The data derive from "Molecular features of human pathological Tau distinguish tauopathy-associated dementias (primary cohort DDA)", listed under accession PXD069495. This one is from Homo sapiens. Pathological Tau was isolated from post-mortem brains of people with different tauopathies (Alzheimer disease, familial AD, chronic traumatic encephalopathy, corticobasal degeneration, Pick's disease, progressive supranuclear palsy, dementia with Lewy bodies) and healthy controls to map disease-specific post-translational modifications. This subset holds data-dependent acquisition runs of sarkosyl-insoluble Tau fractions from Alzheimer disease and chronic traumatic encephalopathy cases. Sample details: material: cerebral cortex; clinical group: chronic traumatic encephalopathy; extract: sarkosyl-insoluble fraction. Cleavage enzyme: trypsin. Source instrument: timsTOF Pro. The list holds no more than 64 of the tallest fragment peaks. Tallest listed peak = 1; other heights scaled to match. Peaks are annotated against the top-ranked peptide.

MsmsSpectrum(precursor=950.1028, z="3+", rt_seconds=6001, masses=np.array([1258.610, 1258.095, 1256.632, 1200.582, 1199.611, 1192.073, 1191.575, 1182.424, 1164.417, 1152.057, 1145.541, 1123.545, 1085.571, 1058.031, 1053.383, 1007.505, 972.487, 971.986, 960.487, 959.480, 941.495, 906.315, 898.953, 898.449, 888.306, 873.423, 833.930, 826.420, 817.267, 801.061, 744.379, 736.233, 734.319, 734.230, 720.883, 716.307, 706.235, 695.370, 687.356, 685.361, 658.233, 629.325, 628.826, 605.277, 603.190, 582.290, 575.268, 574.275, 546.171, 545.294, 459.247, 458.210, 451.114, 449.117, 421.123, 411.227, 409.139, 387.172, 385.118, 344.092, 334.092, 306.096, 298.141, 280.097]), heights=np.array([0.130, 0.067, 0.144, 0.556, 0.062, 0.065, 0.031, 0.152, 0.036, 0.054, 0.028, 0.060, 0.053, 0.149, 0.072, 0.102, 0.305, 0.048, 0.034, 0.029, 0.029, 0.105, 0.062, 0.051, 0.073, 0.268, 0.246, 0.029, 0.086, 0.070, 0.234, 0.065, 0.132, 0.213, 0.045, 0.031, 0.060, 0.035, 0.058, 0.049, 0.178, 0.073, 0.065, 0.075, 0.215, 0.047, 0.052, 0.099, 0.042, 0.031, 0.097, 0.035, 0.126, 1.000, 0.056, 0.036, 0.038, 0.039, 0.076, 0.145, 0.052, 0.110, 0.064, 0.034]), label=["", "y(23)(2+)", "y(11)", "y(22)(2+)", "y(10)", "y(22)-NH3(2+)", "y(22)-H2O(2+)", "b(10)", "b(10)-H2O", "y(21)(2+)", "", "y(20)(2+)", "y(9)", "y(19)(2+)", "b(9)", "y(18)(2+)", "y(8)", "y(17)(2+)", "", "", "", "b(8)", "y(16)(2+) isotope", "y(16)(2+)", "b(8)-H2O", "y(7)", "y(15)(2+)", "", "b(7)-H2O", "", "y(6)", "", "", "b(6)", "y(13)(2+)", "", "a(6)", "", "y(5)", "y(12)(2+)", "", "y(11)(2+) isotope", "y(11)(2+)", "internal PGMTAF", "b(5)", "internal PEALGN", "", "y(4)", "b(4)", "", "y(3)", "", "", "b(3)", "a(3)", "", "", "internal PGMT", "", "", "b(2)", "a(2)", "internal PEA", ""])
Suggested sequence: [Formyl]-MC[Propionamide]DPGMTAFEPEALGNLVEGLDFHR (probable)
PTMs: formylation on the N-terminus and propionamide on C2; Calculated mass: 2847.2666 Da; Precursor error: +7.0 ppm; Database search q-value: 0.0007; Source protein: Calcium/calmodulin-dependent protein kinase type II subunit alpha (CAMK2A, Q9UQM7); Species: Homo sapiens; Residues the ladder does not order: M1-C2, P11-E12, F23-R25